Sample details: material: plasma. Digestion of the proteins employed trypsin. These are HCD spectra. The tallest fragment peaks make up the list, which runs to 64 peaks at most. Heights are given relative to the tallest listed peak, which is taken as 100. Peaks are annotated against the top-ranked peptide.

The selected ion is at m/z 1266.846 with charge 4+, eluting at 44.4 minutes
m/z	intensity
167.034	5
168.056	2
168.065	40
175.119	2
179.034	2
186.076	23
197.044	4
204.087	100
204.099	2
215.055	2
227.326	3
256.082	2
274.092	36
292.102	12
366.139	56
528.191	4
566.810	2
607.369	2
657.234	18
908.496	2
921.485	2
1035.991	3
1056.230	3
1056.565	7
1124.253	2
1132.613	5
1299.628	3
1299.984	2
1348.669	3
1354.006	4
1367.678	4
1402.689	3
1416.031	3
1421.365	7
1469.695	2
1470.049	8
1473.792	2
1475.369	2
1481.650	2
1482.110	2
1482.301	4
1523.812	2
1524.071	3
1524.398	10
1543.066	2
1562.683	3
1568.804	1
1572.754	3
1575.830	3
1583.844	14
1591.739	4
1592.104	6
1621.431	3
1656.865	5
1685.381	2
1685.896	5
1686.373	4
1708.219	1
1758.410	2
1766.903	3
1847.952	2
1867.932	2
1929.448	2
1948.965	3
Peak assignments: y1 +R at 175.119; y8 at 921.485; b5 at 607.369; b10 at 1132.613; b10^2+ at 566.810; b17^2+ at 908.496; oxonium HexNAc-2H2O at 168.065; oxonium HexNAc-H2O at 186.076; oxonium HexNAc at 204.087; oxonium NeuAc-H2O at 274.092; oxonium NeuAc at 292.102; oxonium HexHexNAc at 366.139; oxonium Hex2HexNAc at 528.191; oxonium HexHexNAcNeuAc at 657.234; Y1^3+ at 1056.230; Y0^2+ at 1482.301; Y1^2+ at 1583.844; Y1+Fuc^2+ at 1656.865; Y2^2+ at 1685.381; Y2+Fuc^2+ at 1758.410; Y1^3+ iso1 at 1056.565; Y2^2+ iso1 at 1685.896
Peptide: LSLHRPALEDLLLGSEAN[Glycan:HexNAc5Hex4Fuc1NeuAc1]LTC[Carbamidomethyl]TLTGLR (confidence 0.90)
Modifications: an N-glycan of composition HexNAc5Hex4Fuc1NeuAc1 on N18 and carbamidomethylation on C21; Molecular formula: C209H351N43O98S; Monoisotopic mass: 5063.3525 Da; Explained intensity: 73%; Bond coverage: 5 of 26; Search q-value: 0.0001